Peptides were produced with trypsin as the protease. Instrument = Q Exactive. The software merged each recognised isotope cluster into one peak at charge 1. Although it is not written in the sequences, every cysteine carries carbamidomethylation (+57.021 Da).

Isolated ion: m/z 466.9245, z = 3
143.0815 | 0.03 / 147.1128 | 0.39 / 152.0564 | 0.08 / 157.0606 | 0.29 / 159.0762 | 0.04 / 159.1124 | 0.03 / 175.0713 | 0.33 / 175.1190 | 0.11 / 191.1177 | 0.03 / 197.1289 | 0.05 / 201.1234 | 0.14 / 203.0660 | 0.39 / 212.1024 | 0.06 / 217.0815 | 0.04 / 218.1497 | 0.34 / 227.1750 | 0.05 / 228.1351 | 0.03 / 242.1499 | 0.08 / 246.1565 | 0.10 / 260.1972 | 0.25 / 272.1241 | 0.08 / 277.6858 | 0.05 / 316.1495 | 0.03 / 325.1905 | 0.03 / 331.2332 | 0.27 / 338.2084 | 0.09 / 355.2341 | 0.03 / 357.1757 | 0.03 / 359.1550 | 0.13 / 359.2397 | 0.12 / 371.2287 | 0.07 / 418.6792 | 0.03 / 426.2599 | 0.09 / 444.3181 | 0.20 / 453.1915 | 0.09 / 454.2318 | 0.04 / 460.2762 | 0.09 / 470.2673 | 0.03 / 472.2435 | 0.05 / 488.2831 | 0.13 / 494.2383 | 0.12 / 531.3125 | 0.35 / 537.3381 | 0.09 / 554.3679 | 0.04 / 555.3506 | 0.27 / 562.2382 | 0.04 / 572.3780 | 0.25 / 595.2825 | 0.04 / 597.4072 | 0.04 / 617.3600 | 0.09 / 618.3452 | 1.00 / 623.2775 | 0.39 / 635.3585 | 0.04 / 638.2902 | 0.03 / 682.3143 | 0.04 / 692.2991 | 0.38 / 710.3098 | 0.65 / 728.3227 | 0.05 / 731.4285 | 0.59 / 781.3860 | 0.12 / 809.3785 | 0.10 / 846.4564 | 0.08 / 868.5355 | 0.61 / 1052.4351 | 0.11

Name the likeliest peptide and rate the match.
1. EPREESVQILAK (prob. 99%)

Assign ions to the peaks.
710.31 is b6-H2O, 147.11 is y1, 623.28 is b5-H2O, 218.15 is y2, 555.35 is y5-NH3, 331.23 is y3, 572.38 is y5, 444.32 is y4, 201.12 is y2-NH3, 494.24 is b4-H2O, 809.38 is b7-H2O, 371.23 is y7-NH3^2+, 728.32 is b6, 635.36 is y11^2+, 316.15 is int ESV, 355.23 is int QIL

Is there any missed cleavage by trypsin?
n = 1; after R3.

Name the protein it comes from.
Mitochondrial Ribosomal Protein, Small (mrps-22, Q9U3Q0), residues 107 to 118.